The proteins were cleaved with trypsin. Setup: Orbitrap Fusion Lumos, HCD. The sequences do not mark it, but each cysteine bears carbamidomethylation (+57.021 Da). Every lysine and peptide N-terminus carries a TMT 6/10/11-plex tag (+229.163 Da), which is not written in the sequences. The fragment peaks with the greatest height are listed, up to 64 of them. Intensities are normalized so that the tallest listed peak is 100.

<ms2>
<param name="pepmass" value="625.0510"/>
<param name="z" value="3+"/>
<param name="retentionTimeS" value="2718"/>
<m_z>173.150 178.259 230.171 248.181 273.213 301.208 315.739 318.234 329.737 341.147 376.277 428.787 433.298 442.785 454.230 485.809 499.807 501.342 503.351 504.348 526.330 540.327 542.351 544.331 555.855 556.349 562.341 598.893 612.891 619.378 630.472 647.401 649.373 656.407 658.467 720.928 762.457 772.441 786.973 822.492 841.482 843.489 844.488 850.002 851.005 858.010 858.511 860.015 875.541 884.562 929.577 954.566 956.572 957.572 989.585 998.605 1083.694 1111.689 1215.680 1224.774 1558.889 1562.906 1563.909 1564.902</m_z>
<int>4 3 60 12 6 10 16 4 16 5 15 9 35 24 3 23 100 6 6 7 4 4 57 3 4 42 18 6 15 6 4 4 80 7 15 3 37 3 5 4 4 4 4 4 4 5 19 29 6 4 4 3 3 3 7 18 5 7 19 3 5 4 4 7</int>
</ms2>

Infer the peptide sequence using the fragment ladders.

The precursor at m/z 625.0510 with charge 3+ has a neutral mass of 1872.131 Da.

y series from the C-terminal end, starting value H2O + H+ (19.018):
y1 376.277: +357.259 = K(+229.16)
y2 433.298: +57.021 = G
y3 562.341: +129.043 = E
y4 649.373: +87.032 = S
y5 762.457: +113.084 = L/I
y6 875.541: +113.084 = L/I
y7 989.585: +114.044 = N
y9 1215.680: +226.095 = a gap consistent with E + P
Step from the last y ion to MH+: 657.46 = a gap consistent with A + K(+229.16), after taking off the terminal +229.16

b series, N-terminal end first, starting from the mass of a proton (1.007):
b1 301.208: +300.201 = A with the terminal +229.16
b2 658.467: +357.259 = K(+229.16)
b4 884.562: +226.095 = a gap consistent with E + P
b5 998.605: +114.043 = N
b6 1111.689: +113.084 = L/I
b7 1224.774: +113.085 = L/I

The steps fix AK(226.095 Da)NLLSEGK, where a mass stands for residues that they leave open. I and L are not distinguished.

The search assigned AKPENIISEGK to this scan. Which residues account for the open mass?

The gap of 226.095 is PE, calculated 226.095.
The whole peptide comes to 1872.129 Da, against 1872.131 measured.

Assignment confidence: 99%
Marked peaks: 376.277 is y1 | 433.298 is y2 | 562.341 is y3 | 649.373 is y4 | 762.457 is y5 | 875.541 is y6 | 989.585 is y7 | 1215.680 is y9 | 786.973 is y10^2 | 301.208 is b1 | 658.467 is b2 | 329.737 is b2^2 | 884.562 is b4 | 442.785 is b4^2 | 998.605 is b5 | 499.807 is b5^2 | 1111.689 is b6 | 556.349 is b6^2 | 1224.774 is b7 | 612.891 is b7^2 | 656.407 is b8^2 | 720.928 is b9^2 | 544.331 is y3-H2O | 858.511 is y6-NH3 | 647.401 is b8-H2O^2 | 273.213 is a1 | 630.472 is a2 | 1083.694 is a6 | 619.378 is parent-NH3^3 | 341.147 is int(PEN) | 454.230 is int(PENI) | 230.171 is whole tag